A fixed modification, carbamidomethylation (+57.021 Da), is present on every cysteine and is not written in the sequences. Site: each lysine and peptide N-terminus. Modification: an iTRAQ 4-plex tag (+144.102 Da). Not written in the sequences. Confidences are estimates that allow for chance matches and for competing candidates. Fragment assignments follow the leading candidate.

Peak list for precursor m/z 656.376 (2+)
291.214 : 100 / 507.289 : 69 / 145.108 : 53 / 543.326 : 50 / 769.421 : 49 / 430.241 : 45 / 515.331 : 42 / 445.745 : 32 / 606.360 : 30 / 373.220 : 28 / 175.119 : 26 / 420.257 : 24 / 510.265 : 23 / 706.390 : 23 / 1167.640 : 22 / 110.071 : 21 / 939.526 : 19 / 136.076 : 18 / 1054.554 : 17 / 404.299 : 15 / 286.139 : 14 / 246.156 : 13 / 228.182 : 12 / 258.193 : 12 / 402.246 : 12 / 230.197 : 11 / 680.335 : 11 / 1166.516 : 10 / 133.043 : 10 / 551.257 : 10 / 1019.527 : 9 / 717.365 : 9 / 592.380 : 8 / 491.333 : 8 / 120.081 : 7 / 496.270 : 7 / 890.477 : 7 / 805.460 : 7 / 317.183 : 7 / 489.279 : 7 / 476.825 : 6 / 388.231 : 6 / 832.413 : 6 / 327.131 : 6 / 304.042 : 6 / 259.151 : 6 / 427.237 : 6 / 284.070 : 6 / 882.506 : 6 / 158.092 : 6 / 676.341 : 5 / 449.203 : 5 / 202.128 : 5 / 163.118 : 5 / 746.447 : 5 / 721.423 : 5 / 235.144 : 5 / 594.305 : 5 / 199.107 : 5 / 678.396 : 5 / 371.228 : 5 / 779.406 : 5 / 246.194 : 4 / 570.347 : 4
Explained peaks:
  136.076 imm(Y)
  145.108 whole tag
  230.197 a1
  258.193 b1
  286.139 internal-DGI
  291.214 y1
  373.220 b2
  402.246 a3
  420.257 y2
  430.241 b3
  449.203 internal-DGIY
  489.279 y3-18
  507.289 y3
  515.331 a4
  543.326 b4
  606.360 y4
  678.396 a5
  706.390 b5
  769.421 y5
  805.460 b6
  882.506 y6
  939.526 y7
  1054.554 y8
Peptide: LDGIYVSEK (99%)
Chemical formula: C54[13C]6H98N12[15N]2O18 | Calculated mass: 1310.7326 Da | Intensity explained: 63% | Bond coverage: 8 of 8 | Order not fixed by the main ion series: none

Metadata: The biological material was derived from Mus musculus. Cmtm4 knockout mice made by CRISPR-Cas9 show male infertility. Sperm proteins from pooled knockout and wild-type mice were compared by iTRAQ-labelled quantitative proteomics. Digestion enzyme: trypsin. The experiment used Q Exactive as its mass spectrometer.